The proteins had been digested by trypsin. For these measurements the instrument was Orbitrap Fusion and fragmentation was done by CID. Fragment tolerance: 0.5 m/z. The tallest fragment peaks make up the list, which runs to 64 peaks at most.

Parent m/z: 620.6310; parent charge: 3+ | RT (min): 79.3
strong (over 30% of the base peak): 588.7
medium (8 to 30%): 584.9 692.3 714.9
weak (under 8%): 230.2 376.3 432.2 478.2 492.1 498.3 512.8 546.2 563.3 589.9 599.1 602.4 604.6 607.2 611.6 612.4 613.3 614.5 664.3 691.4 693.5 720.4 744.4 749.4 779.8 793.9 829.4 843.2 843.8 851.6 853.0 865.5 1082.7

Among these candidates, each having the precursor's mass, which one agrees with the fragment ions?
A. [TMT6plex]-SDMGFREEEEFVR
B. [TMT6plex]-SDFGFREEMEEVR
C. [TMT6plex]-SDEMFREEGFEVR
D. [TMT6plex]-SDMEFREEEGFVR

Option D, [TMT6plex]-SDMEFREEEGFVR.

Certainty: firm
Peak annotations: 478.2 = y4+, 584.9 = y9++, 714.9 = y11++, 432.2 = b2+, 692.3 = b4+, 793.9 = b11++, 843.2 = b12++